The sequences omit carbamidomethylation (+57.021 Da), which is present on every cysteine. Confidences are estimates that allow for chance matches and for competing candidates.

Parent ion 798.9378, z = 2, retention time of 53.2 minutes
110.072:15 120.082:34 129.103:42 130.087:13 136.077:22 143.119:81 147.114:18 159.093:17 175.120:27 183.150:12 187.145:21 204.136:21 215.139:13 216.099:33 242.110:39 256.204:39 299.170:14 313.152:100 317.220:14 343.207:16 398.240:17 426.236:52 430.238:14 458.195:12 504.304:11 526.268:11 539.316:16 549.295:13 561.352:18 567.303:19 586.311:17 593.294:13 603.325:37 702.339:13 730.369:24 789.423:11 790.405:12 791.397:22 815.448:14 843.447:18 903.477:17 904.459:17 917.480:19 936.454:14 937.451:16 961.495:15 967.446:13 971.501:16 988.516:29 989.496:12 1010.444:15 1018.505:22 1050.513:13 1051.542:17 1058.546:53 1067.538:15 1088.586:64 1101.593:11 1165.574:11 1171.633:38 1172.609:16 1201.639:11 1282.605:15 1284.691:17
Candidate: (+27.99)-NVALLSQLYHSPAR
Match confidence: 85%
Molecular formula: C71H113N21O21; Backbone bonds with an ion: 11 of 13; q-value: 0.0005; From protein: ELAV-like protein 1 (ELAVL1, Q15717); Precursor neutral mass: 1595.861 Da; Residues whose order the peaks leave open: N1-V2, P12-A13
Peak annotations:
110.072 15 imm H
120.082 34 none
129.103 42 none
130.087 13 none
136.077 22 imm Y
143.119 81 none
147.114 18 none
159.093 17 none
175.120 27 y1
183.150 12 none
187.145 21 none
204.136 21 none
215.139 13 none
216.099 33 none
242.110 39 b2
256.204 39 none
299.170 14 none
313.152 100 b3
317.220 14 none
343.207 16 y3
398.240 17 a4
426.236 52 b4
430.238 14 y4
458.195 12 none
504.304 11 none
526.268 11 none
539.316 16 b5
549.295 13 y5-H2O
561.352 18 none
567.303 19 y5
586.311 17 y10++
593.294 13 none
603.325 37 none
702.339 13 none
730.369 24 y6
789.423 11 none
790.405 12 precursor-NH3++
791.397 22 none
815.448 14 none
843.447 18 y7
903.477 17 none
904.459 17 none
917.480 19 none
936.454 14 none
937.451 16 none
961.495 15 none
967.446 13 none
971.501 16 y8
988.516 29 none
989.496 12 none
1010.444 15 none
1018.505 22 none
1050.513 13 none
1051.542 17 none
1058.546 53 y9
1067.538 15 none
1088.586 64 none
1101.593 11 none
1165.574 11 none
1171.633 38 y10
1172.609 16 none
1201.639 11 none
1282.605 15 none
1284.691 17 y11

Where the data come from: The origin of the sample is Homo sapiens. Digestion protease: trypsin. Peptides were fragmented with HCD and the spectra were recorded on Q Exactive HF.